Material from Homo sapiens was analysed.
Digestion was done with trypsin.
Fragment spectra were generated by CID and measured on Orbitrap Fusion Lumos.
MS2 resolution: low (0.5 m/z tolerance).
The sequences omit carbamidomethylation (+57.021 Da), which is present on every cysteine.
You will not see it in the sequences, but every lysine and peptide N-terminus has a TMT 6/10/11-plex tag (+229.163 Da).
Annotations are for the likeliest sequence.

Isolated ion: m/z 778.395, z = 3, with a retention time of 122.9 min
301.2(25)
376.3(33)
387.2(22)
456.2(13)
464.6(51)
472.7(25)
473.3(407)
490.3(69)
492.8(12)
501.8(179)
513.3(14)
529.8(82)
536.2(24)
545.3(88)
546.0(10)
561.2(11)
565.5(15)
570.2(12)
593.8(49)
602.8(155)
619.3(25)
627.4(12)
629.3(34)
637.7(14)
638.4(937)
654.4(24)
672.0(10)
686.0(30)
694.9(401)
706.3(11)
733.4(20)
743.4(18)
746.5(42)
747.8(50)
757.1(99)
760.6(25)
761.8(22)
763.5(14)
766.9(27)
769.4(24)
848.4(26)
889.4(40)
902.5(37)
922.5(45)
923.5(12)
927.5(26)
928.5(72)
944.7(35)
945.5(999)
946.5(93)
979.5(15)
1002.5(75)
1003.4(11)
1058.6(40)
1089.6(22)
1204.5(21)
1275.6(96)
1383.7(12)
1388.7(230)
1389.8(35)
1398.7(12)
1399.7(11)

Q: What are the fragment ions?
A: y1 376.3, y2 490.3, y3 619.3, y4 733.4, y5 848.4, y6 945.5, y7 1058.6, y7^2 529.8, b1 301.2, b3 513.3, b5 627.4, b7 889.4, b8 1002.5, b8^2 501.8, b9 1089.6, b9^2 545.3, b10 1204.5, b10^2 602.8, b11 1275.6, b11^2 638.4, b12 1388.7, b12^2 694.9, b16^2 922.5, y6-H2O 927.5, y6-NH3 928.5, b9-H2O^2 536.2, b10-H2O^2 593.8, b11-H2O^2 629.3, b12-H2O^2 686.0, y6^2 or y2-NH3 473.3, y6 13C 946.5, b8 13C 1003.4, b12 13C 1389.8

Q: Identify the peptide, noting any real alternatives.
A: {"APDGGFDLSDALPDNENK": "99%"}